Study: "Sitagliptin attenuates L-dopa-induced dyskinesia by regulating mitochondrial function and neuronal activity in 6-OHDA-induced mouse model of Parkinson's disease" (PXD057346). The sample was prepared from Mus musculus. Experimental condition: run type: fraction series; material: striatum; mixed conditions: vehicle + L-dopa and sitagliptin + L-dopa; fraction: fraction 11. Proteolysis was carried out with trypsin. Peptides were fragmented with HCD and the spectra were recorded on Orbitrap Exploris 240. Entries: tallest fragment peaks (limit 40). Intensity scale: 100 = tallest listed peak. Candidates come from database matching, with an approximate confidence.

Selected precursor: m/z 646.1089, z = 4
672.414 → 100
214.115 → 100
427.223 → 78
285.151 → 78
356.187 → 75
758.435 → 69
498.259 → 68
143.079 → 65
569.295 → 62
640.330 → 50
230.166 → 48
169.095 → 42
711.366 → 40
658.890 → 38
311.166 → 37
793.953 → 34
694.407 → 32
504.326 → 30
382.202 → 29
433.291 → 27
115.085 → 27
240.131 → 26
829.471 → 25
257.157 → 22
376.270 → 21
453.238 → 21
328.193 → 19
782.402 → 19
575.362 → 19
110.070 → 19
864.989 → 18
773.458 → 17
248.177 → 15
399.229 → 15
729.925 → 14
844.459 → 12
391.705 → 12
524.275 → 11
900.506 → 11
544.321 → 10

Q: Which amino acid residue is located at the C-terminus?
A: Lysine, symbol K.

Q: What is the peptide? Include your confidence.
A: AAAAAAAAAAAAAAAGAAGK[TMT6plex]ETPAAGK[TMT6plex]
Reliability: 99%
Other candidates: nothing close

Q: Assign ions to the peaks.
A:
y1	376.270
y2	433.291
y3	504.326
y4	575.362
y5	672.414
y6	773.458
y9 2+	658.890
y10 2+	694.407
y11 2+	729.925
y12 2+	758.435
y13 2+	793.953
y14 2+	829.471
y15 2+	864.989
y16 2+	900.506
b2	143.079
b3	214.115
b4	285.151
b5	356.187
b6	427.223
b7	498.259
b8	569.295
b9	640.330
b10	711.366
b11	782.402
a2	115.085
a4	257.157
a5	328.193
a6	399.229
internal PA	169.095
internal PAA	240.131
internal GK[TMT6plex]E	544.321
cleaved tag	230.166

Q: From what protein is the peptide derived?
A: Solute carrier family 12 member 2 (Slc12a2, P55012), residues 90 to 116.

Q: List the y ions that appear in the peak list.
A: y1, y2, y3, y4, y5, y6, y9, y10, y11, y12, y13, y14, y15 and y16.

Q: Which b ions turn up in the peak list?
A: b2, b3, b4, b5, b6, b7, b8, b9, b10 and b11.

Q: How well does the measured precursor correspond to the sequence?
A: Expected m/z 646.1170; deviation -12.6 ppm.